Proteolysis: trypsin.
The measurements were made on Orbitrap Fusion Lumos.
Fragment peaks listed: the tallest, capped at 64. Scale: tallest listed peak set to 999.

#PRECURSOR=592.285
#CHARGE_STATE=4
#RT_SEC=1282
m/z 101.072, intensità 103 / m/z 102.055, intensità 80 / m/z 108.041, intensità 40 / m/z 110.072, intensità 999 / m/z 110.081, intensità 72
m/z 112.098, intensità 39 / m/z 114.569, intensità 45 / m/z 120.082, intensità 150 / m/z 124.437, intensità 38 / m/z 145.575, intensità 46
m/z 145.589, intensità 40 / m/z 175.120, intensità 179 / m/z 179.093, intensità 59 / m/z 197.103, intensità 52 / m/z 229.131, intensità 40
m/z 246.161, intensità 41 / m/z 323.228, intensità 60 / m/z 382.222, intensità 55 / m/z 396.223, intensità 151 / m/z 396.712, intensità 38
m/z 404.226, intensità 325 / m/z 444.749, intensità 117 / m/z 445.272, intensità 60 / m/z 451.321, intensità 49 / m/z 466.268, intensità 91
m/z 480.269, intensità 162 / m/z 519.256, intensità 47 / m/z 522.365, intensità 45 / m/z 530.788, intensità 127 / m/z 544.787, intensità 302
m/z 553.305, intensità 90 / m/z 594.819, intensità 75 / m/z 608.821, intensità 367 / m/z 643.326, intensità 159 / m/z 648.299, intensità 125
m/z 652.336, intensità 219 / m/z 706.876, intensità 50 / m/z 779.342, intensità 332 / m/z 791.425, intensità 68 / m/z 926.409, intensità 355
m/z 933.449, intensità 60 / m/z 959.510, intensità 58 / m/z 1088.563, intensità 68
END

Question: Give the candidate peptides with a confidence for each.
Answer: (+304.21)-RGSGEPAEQSHFMEDGTAR
Confidence in the match: confident

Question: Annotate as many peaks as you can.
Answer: {"175.120": "y_1", "246.161": "y_2", "404.226": "y_4", "519.256": "y_5", "648.299": "y_6", "779.342": "y_7", "926.409": "y_8", "396.223": "b_5^2", "444.749": "b_6^2", "480.269": "b_7^2", "1088.563": "b_8", "544.787": "b_8^2", "608.821": "b_9^2", "652.336": "b_10^2", "229.131": "y_2-NH3", "643.326": "b_10-H2O^2", "101.072": "imm(Q)", "102.055": "imm(E)", "110.072": "imm(H)", "120.082": "imm(F)"}